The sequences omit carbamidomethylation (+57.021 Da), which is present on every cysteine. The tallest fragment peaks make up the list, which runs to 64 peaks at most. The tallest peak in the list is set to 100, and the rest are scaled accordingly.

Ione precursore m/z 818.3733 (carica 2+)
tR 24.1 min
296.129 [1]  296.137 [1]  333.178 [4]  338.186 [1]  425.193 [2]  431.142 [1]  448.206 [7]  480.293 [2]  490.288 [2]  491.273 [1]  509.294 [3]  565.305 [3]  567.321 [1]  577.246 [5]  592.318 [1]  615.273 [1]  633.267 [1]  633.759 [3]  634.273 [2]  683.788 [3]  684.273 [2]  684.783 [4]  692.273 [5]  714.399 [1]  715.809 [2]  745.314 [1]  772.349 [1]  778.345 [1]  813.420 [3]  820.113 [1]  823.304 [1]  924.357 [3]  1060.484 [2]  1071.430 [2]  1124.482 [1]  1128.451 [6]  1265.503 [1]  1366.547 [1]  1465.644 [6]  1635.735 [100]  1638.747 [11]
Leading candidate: AVVTHGFTMDEN[+0.9840]GEK (99%)
Formula: C69H106N18O26S
Monoisotopic mass: 1634.7246 Da
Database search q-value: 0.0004
Source protein: Isoleucine--tRNA ligase (ileS, Q9AAA5)
Residues: 628-642
Stretches of unproven order: A1-V2, G13-E14
Interpreted peaks:
mz,ion
296.137,internal-THG
333.178,y(3)
431.142,internal-EN[+0.9840]GE
448.206,y(4)
565.305,b(6)
577.246,y(5)
633.267,y(11)^2
683.788,y(12)^2
692.273,y(6)
745.314,b(14)^2
813.420,b(8)
823.304,y(7)
924.357,y(8)
1071.430,y(9)
1128.451,y(10)
1265.503,y(11)
1366.547,y(12)
1465.644,y(13)
1635.735,prec

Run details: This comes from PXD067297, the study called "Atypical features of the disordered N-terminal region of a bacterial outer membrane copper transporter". The sample was sourced from Caulobacter vibrioides NA1000. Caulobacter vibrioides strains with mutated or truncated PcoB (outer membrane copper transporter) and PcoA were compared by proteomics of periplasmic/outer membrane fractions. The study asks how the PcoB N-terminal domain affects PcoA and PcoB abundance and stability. Sample details: strain: NA1000; medium: PYE. The protein sample was treated with trypsin for digestion. The instrument used was timsTOF Pro.